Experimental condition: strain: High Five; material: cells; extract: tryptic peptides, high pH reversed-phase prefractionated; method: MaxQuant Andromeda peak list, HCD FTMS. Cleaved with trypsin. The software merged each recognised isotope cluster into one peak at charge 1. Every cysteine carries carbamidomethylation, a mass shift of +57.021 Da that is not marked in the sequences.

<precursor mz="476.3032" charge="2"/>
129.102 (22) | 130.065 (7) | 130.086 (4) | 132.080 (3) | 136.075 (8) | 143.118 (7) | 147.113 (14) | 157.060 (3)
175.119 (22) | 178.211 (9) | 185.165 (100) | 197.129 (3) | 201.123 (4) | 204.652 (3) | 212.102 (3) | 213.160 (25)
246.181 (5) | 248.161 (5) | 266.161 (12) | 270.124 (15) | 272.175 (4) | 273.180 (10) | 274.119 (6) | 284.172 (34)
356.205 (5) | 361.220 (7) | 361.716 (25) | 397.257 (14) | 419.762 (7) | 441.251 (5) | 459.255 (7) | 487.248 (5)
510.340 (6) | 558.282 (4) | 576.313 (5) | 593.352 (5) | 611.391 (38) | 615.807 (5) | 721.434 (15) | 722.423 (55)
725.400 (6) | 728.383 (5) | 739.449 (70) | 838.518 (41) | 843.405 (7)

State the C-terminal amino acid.
The residue is lysine (K).

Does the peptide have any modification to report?
Negative.

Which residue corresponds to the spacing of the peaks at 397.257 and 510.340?
A gap of 113.083 fits leucine or isoleucine (L/I), residue mass 113.084.

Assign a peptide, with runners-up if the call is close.
IVQTILHK
Assignment confidence: 99%
Runners-up: n/a

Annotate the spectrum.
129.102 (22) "y1-H2O" | 130.065 (7) "none" | 130.086 (4) "y1-NH3" | 132.080 (3) "none" | 136.075 (8) "none" | 143.118 (7) "none" | 147.113 (14) "y1" | 157.060 (3) "none"
175.119 (22) "none" | 178.211 (9) "none" | 185.165 (100) "a2" | 197.129 (3) "none" | 201.123 (4) "none" | 204.652 (3) "none" | 212.102 (3) "none" | 213.160 (25) "b2"
246.181 (5) "none" | 248.161 (5) "none" | 266.161 (12) "y2-H2O" | 270.124 (15) "none" | 272.175 (4) "none" | 273.180 (10) "none" | 274.119 (6) "none" | 284.172 (34) "y2"
356.205 (5) "none" | 361.220 (7) "y6-H2O²⁺" | 361.716 (25) "y6-NH3²⁺" | 397.257 (14) "y3" | 419.762 (7) "y7²⁺" | 441.251 (5) "none" | 459.255 (7) "none" | 487.248 (5) "none"
510.340 (6) "y4" | 558.282 (4) "none" | 576.313 (5) "none" | 593.352 (5) "none" | 611.391 (38) "y5" | 615.807 (5) "none" | 721.434 (15) "y6-H2O" | 722.423 (55) "y6-NH3"
725.400 (6) "none" | 728.383 (5) "none" | 739.449 (70) "y6" | 838.518 (41) "y7" | 843.405 (7) "none"

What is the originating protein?
Uncharacterized protein LOC113497689 (LOC113497689, A0A7E5VXV4, Trichoplusia ni), residues 70 to 77.

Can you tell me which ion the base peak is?
The identity of the m/z 185.165 peak is a2: the first 2 residues (IV), charge 1+, minus CO.